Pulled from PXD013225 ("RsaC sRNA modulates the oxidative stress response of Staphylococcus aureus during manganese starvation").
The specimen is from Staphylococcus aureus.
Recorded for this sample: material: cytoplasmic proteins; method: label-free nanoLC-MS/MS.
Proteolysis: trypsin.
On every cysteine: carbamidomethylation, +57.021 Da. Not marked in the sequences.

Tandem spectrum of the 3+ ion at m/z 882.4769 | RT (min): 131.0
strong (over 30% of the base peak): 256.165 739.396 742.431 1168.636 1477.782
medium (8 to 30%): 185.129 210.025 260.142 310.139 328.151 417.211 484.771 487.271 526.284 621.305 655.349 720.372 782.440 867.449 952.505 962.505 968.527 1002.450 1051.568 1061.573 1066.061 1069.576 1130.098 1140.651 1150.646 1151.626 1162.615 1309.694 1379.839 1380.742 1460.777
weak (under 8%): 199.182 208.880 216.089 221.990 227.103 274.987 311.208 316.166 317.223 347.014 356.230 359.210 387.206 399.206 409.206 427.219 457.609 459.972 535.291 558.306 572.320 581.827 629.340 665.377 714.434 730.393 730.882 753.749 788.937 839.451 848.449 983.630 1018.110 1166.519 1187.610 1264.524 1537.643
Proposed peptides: {"IAAMKGGLPETVPAFTVNKVCGSGLK": "99%"}
PTMs: only the fixed ones
Molecular formula: C117H197N31O34S2
Calculated mass: 2644.4081 Da
Error: +0.3 ppm
Explained intensity: 81%
Cleavages seen: 19 of 25
Taxon: Staphylococcus aureus
Assignments:
mz,ion
185.129,b2
227.103,internal PE
256.165,b3
260.142,internal MK
310.139,internal PET-H2O
316.166,internal PAF
317.223,y3
328.151,internal PET
356.230,internal KGGL
359.210,a4
387.206,b4
417.211,internal PAFT
427.219,internal PETV
484.771,b10++
526.284,b11-H2O++
535.291,b11++
572.320,b6
581.827,y11++
621.305,y6
629.340,b7
655.349,y12++
714.434,a8
720.372,y7
730.393,y14-H2O++
730.882,y14-NH3++
739.396,y14++
742.431,b8
788.937,y15++
839.451,y16++
848.449,y8
952.505,y18++
962.505,y9
968.527,b10
1051.568,b11-H2O
1061.573,y10
1066.061,y21++
1069.576,b11
1130.098,y22++
1140.651,a12
1150.646,b12-H2O
1151.626,b12-NH3
1162.615,y11
1168.636,b12
1309.694,y12
1380.742,y13
1460.777,y14-NH3
1477.782,y14